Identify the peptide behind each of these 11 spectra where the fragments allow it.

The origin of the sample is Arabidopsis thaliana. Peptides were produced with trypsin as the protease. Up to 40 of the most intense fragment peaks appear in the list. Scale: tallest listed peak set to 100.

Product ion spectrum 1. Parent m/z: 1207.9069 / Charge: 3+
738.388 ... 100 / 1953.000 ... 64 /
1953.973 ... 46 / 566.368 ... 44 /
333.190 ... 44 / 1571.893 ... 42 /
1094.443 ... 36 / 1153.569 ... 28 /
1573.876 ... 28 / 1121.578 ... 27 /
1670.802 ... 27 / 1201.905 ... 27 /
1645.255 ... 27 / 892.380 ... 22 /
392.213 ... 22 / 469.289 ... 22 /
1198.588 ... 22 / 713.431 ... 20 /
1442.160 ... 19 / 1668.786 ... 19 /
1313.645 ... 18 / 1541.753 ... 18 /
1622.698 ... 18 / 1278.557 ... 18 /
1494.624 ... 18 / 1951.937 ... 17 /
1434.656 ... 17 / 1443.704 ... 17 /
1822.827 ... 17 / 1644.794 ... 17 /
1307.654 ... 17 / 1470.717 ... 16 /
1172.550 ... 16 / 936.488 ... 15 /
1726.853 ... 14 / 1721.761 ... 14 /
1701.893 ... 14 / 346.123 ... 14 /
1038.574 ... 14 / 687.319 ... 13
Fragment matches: 333.190 [y2] | 469.289 [b4] | 738.388 [b7] | 892.380 [y7] | 1094.443 [y9] | 1198.588 [b22-H2O++] | 1201.905 [prec-NH3+++] | 1278.557 [y11] | 1307.654 [b24++] | 1313.645 [b12] | 1442.160 [y25++] | 1494.624 [y13] | 1541.753 [b14] | 1622.698 [y14] | 1670.802 [b15] | 1721.761 [y15] | 1822.827 [y16]
Ranked matches: {"RAQLPGDPSYIDEVEKTVQSEAISDSNNEDWK isolated at M+1": "90%"}

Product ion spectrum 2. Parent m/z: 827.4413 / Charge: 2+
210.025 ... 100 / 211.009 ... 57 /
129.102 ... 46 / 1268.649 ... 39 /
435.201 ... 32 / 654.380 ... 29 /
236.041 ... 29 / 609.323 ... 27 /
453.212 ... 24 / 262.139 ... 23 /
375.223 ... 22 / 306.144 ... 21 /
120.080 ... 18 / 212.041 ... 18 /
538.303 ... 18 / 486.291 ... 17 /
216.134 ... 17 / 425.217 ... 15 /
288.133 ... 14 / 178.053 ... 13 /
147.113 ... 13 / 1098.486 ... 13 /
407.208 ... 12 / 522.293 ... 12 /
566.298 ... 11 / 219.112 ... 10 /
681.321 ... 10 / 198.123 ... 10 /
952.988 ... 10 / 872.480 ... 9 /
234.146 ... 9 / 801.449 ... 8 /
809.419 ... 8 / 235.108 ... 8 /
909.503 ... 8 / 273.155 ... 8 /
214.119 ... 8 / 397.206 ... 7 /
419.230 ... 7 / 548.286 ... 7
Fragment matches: 120.080 [F immonium] | 129.102 [y1-H2O] | 147.113 [y1] | 216.134 [y2-H2O] | 234.146 [y2] | 397.206 [y3] | 522.293 [b10++] | 909.503 [y8] | 1268.649 [y11]
Ranked matches: {"IGSKPFN[Deamidated]GKLDVYSK": "80%"}

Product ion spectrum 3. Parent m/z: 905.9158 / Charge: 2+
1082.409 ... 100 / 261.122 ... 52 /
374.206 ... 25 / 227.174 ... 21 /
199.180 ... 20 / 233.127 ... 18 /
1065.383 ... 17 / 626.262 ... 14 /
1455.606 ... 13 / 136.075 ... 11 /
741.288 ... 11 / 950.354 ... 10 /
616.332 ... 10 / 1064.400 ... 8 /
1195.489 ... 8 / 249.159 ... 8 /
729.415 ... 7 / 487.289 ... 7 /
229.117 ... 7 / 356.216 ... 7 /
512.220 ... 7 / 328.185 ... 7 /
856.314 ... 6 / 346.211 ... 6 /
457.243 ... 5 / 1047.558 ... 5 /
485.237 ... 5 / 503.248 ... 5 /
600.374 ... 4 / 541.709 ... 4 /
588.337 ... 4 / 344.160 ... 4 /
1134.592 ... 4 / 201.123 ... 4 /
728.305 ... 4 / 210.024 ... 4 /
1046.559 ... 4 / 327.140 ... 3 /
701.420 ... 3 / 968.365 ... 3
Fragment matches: 136.075 [Y immonium] | 199.180 [a2] | 227.174 [b2] | 233.127 [internal PY-CO] | 261.122 [internal PY] | 327.140 [y3] | 356.216 [b3] | 374.206 [internal PYI] | 503.248 [internal LEPY] | 512.220 [y5] | 541.709 [y10++] | 588.337 [a5] | 616.332 [b5] | 626.262 [y6] | 701.420 [a6] | 728.305 [y13++] | 729.415 [b6] | 741.288 [y7] | 856.314 [y8] | 1064.400 [y10-H2O] | 1065.383 [y10-NH3] | 1082.409 [y10] | 1195.489 [y11] | 1455.606 [y13]
Ranked matches: {"LLEPYIPEDN[Deamidated]NGQGHN": "85%", "LLEPYIPEDNN[Deamidated]GQGHN": "15%"}
Localization is not certain.
Protein match: UTP:RNA uridylyltransferase 1 (URT1, O64642)
Position in protein: 749-764

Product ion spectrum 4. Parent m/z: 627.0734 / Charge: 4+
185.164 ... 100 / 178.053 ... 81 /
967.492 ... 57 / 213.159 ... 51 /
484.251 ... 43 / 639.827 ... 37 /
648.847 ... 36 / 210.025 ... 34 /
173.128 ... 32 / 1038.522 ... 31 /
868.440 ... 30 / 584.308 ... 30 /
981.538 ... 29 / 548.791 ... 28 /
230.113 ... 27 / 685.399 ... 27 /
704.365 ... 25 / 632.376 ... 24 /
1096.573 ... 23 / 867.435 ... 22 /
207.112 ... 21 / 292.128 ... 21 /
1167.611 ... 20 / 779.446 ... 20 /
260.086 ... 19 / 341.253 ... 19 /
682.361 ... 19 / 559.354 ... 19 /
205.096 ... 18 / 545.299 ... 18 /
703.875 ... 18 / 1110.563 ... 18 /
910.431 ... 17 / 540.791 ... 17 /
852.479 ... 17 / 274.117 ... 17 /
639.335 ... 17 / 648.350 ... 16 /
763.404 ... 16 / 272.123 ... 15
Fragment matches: 260.086 [internal SGD] | 274.117 [internal FGS-H2O] | 292.128 [internal FGS] | 341.253 [b3] | 484.251 [y9++] | 540.791 [y10++] | 545.299 [y5] | 584.308 [y11++] | 632.376 [b6] | 639.335 [y12-H2O++] | 639.827 [y12-NH3++] | 682.361 [y6] | 779.446 [b7] | 967.492 [y9] | 1038.522 [b10] | 1167.611 [y11]
Ranked matches: {"KLVFGSFSGDATQSLN[Deamidated]GLHNGNLK": "90%"}

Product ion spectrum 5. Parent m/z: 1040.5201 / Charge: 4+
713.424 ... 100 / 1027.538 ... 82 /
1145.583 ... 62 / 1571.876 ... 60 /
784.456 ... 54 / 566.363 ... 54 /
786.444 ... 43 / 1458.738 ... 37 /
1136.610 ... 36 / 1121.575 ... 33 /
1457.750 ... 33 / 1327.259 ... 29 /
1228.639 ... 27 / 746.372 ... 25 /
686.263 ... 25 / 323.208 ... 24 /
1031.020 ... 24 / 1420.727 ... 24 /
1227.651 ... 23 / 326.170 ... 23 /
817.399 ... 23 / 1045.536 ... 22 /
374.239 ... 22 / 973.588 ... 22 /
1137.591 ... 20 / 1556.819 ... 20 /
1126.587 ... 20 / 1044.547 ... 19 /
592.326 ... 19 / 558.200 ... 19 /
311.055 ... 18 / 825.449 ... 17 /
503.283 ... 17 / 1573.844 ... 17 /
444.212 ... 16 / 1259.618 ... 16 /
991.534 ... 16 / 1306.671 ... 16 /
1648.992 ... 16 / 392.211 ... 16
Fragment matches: 374.239 [y3] | 444.212 [b4] | 503.283 [y4] | 686.263 [internal PSEDEQ] | 713.424 [y6] | 784.456 [y7] | 1027.538 [y9] | 1044.547 [b9] | 1145.583 [b10] | 1227.651 [y11] | 1457.750 [y13] | 1458.738 [b13] | 1556.819 [y14]
Ranked matches: {"SINEPEKVFTPSEDEQVSAAEEALVTETVNEAPIEVQK isolated at M+2": "90%"}

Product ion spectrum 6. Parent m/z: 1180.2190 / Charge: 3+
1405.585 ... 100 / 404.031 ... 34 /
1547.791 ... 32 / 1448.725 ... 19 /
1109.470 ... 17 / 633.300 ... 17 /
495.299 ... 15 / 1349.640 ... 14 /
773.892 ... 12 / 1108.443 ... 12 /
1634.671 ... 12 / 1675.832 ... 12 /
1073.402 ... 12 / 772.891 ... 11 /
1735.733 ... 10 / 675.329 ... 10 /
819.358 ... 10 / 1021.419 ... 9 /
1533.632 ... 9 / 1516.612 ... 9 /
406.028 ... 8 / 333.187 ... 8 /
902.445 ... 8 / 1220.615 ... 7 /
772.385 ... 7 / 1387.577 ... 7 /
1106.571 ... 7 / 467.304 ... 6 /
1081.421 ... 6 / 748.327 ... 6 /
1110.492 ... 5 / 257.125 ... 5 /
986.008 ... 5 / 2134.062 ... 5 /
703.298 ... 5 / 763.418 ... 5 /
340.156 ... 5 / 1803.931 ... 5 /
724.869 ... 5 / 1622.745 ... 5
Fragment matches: 257.125 [internal QQ] | 333.187 [y2] | 467.304 [a4] | 495.299 [b4] | 633.300 [y5] | 675.329 [b13++] | 703.298 [y13++] | 724.869 [b14++] | 748.327 [y6] | 763.418 [b7] | 819.358 [y7] | 902.445 [b17++] | 1021.419 [y9] | 1106.571 [b11] | 1108.443 [y10] | 1220.615 [b12] | 1349.640 [b13] | 1387.577 [y13-H2O] | 1405.585 [y13] | 1448.725 [b14] | 1516.612 [y14-NH3] | 1533.632 [y14] | 1547.791 [b15] | 1634.671 [y15] | 1675.832 [b16] | 1735.733 [y16] | 1803.931 [b17] | 2134.062 [b20]
Ranked matches: {"RPQLPGNASNANEVVQQTTQPEASSDAN[Deamidated]GQDWK": "99%"}
Protein match: DEAD-box ATP-dependent RNA helicase 12 (RH12, Q9M2E0)
Position in protein: 69-101

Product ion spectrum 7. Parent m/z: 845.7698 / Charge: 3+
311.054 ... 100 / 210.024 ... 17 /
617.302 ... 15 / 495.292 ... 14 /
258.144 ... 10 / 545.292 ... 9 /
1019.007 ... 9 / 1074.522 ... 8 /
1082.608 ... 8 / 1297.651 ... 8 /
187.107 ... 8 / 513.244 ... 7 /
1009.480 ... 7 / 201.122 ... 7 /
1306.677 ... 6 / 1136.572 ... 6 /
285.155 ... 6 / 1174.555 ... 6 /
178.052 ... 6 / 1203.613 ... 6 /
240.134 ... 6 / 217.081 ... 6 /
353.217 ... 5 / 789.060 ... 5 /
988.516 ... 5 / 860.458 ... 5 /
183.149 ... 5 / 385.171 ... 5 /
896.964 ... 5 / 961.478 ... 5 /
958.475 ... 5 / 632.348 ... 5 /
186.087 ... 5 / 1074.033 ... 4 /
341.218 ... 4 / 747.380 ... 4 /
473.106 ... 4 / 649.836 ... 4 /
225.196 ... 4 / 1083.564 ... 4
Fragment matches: 240.134 [b3-H2O] | 258.144 [b3] | 341.218 [y3] | 353.217 [b4-H2O] | 495.292 [y5] | 632.348 [y6] | 649.836 [y12-H2O++] | 747.380 [y7] | 789.060 [y21+++] | 860.458 [y8] | 896.964 [y16++] | 958.475 [b9] | 961.478 [y17++] | 988.516 [y9] | 1019.007 [y18++] | 1074.033 [y19-H2O++] | 1074.522 [y19-NH3++] | 1203.613 [y11]
Ranked matches: {"GLSIQN[Deamidated]ESKFNLSQQIDHPGPPK": "80%", "GLSIQNESKFNLSQQIDHPGPPK isolated at M+1": "15%"}
The 1 Da shift has two readings: isotope or deamidation.

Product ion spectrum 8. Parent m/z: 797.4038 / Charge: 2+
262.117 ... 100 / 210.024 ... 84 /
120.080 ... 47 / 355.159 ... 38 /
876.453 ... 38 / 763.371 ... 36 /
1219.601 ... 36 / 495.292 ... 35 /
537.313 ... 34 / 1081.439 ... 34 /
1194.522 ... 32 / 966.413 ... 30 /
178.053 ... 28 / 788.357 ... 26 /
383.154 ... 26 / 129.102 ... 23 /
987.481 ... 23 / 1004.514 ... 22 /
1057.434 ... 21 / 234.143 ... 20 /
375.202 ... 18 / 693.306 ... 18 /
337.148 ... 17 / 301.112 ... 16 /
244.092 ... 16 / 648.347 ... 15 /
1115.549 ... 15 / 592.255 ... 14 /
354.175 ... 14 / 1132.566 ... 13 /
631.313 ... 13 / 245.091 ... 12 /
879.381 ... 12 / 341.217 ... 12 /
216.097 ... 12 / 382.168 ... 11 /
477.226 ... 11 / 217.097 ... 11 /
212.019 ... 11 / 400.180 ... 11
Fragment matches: 120.080 [F immonium] | 129.102 [y1-H2O] | 216.097 [internal SQ] | 245.091 [b2-NH3] | 262.117 [b2] | 341.217 [y3] | 375.202 [b3] | 382.168 [internal IDH[Oxidation]] | 495.292 [y5] | 631.313 [y6-NH3] | 648.347 [y6] | 763.371 [y7] | 876.453 [y8] | 987.481 [y9-NH3] | 1004.514 [y9] | 1115.549 [y10-NH3] | 1132.566 [y10] | 1219.601 [y11]
Ranked matches: {"FNLSQQIDH[Oxidation]PGPPK": "80%", "FNLSQQIDHP[Oxidation]GPPK": "10%"}
Localization is not certain.

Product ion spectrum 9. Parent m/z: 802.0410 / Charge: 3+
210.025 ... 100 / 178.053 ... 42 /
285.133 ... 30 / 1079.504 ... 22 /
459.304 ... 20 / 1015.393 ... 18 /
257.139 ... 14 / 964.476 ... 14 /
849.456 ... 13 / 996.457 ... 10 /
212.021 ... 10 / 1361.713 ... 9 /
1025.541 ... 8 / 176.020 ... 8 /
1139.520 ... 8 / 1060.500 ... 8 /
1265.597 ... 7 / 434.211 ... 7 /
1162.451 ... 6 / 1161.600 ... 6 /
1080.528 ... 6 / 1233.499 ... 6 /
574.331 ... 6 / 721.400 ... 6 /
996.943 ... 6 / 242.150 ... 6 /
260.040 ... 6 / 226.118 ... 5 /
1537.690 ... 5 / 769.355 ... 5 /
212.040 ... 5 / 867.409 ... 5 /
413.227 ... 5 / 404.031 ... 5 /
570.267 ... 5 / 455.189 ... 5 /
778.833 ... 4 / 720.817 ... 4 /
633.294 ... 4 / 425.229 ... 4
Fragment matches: 226.118 [internal PQ] | 257.139 [a2] | 285.133 [b2] | 413.227 [b3] | 425.229 [y8++] | 434.211 [b8++] | 455.189 [internal PQGGN[Deamidated]] | 459.304 [y4] | 570.267 [b12++] | 574.331 [y5] | 633.294 [y11++] | 720.817 [b14++] | 721.400 [y6] | 769.355 [y15++] | 849.456 [y8] | 867.409 [b8] | 964.476 [y9] | 996.457 [y20++] | 1060.500 [y21++] | 1079.504 [y10] | 1139.520 [b12] | 1265.597 [y11] | 1537.690 [y15]
Ranked matches: {"HFKPQGGN[Deamidated]GGSAWDDGAFDGVRK": "90%"}

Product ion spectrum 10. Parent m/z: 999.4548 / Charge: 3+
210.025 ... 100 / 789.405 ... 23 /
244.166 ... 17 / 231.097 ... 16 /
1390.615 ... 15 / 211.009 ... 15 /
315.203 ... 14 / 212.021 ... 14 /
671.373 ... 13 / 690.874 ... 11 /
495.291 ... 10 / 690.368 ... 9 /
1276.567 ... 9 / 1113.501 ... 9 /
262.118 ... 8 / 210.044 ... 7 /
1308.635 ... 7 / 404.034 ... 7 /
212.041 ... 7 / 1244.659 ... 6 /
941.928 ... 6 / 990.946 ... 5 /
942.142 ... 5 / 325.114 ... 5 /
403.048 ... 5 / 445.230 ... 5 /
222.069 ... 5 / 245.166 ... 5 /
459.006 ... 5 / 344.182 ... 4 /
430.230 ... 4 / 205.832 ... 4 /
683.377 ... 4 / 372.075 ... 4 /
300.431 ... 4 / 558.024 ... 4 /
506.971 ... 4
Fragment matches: 231.097 [b2] | 244.166 [y2] | 315.203 [y3] | 344.182 [b3] | 430.230 [y4] | 445.230 [b4] | 671.373 [y7] | 941.928 [b16++] | 1113.501 [y11] | 1276.567 [y12] | 1390.615 [y13]
Ranked matches: {"TEITC[Carbamidomethyl]KEVADDSQKNYDPDDGLADAPK isolated at M+1": "90%"}

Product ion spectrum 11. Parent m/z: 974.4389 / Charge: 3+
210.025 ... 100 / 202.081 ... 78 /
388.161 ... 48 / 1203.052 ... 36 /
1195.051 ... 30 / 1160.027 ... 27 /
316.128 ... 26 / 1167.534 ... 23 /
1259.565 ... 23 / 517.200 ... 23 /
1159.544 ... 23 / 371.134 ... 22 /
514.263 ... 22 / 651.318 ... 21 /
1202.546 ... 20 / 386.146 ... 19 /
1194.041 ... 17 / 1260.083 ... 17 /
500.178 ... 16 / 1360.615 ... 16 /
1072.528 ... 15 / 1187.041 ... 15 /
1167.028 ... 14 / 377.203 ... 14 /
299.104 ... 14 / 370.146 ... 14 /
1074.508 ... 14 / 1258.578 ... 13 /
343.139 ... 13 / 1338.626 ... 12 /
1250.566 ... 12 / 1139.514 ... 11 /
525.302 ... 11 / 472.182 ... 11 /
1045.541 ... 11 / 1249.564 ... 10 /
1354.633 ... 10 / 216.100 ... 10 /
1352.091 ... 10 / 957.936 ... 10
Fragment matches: no ion series assigned
Ranked matches: unassigned